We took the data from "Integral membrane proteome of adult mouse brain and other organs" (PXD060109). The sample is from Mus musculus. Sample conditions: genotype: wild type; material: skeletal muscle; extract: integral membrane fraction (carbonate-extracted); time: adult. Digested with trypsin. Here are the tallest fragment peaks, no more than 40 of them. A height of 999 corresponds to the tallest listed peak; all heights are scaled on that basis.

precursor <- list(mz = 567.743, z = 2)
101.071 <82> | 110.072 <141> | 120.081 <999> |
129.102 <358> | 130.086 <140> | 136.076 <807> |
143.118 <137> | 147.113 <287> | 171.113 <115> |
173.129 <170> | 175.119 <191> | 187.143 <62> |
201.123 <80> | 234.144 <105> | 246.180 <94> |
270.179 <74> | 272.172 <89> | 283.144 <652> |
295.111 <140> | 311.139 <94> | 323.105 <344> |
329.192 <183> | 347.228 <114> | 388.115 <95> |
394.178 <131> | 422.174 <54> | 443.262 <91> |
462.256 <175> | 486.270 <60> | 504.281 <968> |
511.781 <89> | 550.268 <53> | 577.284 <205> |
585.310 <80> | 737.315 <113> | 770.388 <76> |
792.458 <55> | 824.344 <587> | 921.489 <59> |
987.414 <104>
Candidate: FYSC(cam)N(deam)DLSK [confident]
PTMs: carbamidomethylation on C4 and deamidation on N5
Intensity explained: 59%
Protein's organism: Mus musculus
Order not fixed by the main ion series: none
Peak labels:
147.113  y(1)
234.144  y(2)
347.228  y(3)
462.256  y(4)
577.284  y(5)
737.315  y(6)
824.344  y(7)
987.414  y(8)
311.139  b(2)
129.102  y(1)-H2O
130.086  y(1)-NH3
283.144  a(2)
173.129  internal LS-CO
201.123  internal LS
120.081  Imm-F
136.076  Imm-Y